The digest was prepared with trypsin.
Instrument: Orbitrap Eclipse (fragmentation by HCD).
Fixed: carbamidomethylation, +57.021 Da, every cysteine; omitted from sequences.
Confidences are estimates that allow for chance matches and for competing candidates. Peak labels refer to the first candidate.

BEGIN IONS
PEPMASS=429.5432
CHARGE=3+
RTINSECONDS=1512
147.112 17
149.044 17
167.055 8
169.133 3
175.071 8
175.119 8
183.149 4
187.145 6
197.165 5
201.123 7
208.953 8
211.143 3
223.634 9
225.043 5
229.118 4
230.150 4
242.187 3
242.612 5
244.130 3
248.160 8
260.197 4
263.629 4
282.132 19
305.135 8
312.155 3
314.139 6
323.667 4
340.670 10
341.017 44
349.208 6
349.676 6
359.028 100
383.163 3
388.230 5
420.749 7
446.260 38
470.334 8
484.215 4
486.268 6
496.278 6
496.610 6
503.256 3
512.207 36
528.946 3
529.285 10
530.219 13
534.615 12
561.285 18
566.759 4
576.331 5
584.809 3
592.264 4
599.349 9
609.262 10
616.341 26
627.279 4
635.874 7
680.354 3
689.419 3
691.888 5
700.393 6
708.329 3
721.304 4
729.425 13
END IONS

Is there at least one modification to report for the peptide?
No modification to report.

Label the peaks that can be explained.
147.112 y1; 248.160 y2; 349.208 y3; 446.260 y4; 223.634 y4++; 561.285 y5; 530.219 b4; 314.139 b5++; 230.150 y2-H2O; 383.163 b3-H2O; 512.207 b4-H2O; 609.262 b5-H2O; 305.135 b5-H2O++; 708.329 b6-H2O; 312.155 internal PVD

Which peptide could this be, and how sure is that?
EDREPVDPTTK (secure)

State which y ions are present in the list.
y1, y2, y3, y4 and y5.

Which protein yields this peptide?
Inositol 1,4,5-trisphosphate receptor (A0A8C2LFY5), residues 1819 to 1829; it is shared, with other genes numbering 2.

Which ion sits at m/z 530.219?
The ion at m/z 530.219 is b4, corresponding to the first 4 residues (EDRE), charge 1+.